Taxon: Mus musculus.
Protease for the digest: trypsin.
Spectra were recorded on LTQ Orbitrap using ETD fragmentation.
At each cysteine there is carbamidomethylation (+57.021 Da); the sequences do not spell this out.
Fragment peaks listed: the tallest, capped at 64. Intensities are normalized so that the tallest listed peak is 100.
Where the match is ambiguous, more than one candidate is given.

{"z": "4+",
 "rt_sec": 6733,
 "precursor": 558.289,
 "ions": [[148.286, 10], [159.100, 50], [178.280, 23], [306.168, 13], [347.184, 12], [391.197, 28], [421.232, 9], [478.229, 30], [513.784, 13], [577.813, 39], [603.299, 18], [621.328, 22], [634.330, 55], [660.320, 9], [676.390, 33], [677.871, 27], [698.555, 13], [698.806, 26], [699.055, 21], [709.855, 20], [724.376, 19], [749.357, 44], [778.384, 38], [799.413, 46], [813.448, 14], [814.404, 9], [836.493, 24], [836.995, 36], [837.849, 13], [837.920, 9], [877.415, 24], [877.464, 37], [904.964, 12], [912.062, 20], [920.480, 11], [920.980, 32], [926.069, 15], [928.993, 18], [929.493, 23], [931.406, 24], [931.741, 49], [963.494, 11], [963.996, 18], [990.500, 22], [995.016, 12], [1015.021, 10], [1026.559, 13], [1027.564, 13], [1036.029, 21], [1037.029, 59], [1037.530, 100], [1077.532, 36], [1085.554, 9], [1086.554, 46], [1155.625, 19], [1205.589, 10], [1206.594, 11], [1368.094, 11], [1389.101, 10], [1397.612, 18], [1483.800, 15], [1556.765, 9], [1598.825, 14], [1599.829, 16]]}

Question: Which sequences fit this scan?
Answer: {"EPFSRDQLSQNVHALVSFR": 0.99}

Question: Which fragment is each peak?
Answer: 159.100 = z1; 306.168 = z2; 391.197 = c3; 478.229 = c4; 513.784 = z9(2+); 577.813 = z10(2+); 603.299 = c10(2+); 621.328 = z11(2+); 634.330 = c5; 660.320 = c11(2+); 676.390 = z6; 677.871 = z12(2+); 709.855 = c12(2+); 749.357 = c6; 778.384 = c13(2+); 799.413 = z14(2+); 813.448 = z7; 877.415 = c7; 877.464 = z15(2+); 920.980 = z16(2+); 963.494 = c17(2+); 963.996 = c17(2+) iso1; 990.500 = c8; 1026.559 = z9; 1027.564 = z9+1; 1037.029 = c18(2+); 1037.530 = c18(2+) iso1; 1077.532 = c9; 1155.625 = z10+1; 1205.589 = c10; 1206.594 = c10 iso1; 1483.800 = z13+1; 1598.825 = z14+1; 1599.829 = z14+1 iso1

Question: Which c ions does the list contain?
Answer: c3, c4, c5, c6, c7, c8, c9, c10, c11, c12, c13, c17 and c18.

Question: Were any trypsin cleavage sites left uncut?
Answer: Yes; the enzyme missed 1, after R5.

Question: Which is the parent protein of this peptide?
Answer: SH2 domain-containing protein 5 (Sh2d5, Q8JZW5), residues 184 to 202.